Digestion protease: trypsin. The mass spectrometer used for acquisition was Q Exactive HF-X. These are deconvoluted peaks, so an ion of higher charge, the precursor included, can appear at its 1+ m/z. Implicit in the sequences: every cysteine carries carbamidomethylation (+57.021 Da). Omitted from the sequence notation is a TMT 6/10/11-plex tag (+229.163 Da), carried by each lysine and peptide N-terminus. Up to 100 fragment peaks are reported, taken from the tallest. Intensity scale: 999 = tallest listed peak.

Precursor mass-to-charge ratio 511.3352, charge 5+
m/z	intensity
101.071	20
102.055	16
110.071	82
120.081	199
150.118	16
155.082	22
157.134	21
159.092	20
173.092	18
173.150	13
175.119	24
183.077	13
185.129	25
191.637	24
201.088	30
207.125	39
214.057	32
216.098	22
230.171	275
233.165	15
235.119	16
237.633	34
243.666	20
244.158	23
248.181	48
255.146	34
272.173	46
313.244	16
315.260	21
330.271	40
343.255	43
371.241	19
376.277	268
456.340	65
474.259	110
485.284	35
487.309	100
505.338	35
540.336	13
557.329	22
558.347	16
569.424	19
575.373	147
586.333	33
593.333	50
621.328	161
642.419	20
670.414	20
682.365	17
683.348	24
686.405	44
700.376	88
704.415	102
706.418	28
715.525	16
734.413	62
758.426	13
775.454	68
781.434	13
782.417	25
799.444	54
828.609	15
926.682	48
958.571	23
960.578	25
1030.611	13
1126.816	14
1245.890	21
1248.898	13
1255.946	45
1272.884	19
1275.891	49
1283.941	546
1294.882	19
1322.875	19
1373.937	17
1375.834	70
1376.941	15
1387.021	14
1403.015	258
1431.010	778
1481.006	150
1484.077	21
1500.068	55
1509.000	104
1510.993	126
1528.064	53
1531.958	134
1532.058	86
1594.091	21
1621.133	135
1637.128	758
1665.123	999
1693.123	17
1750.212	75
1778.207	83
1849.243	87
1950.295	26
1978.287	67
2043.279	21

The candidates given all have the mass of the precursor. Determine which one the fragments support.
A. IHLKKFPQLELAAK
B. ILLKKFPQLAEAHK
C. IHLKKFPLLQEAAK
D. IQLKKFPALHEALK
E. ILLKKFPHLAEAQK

The answer is ILLKKFPHLAEAQK, option E. b and y ions that find a matching peak: 2 for A, 8 for B, 5 for C, 2 for D and 15 for E.

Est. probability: 0.99
Identified fragments: y1 (376.277), y3 (575.373), y4 (704.415), y5 (775.454), b1 (343.255), b2 (456.340), b3 (569.424), b4 (926.682), b5 (1283.941), b6 (1431.010), b7 (1528.064), b8 (1665.123), b9 (1778.207), b10 (1849.243), b11 (1978.287), y2-NH3 (487.309), y2-NH3++ (244.158), y3-NH3 (558.347), y4-H2O (686.405), y5-NH3 (758.426), a1 (315.260), a5 (1255.946), a6 (1403.015), a7 (1500.068), a8 (1637.128), a9 (1750.212), a11 (1950.295), internal-LA-CO (157.134), internal-AE-CO (173.092), internal-AE-H2O (183.077), internal-LA (185.129), internal-AE (201.088), internal-PH-CO (207.125), internal-PH (235.119), internal-KF (505.338), internal-KK (715.525), internal-LKK (828.609), imm Q (101.071), imm E (102.055), imm H (110.071), imm F (120.081), tag ion (230.171)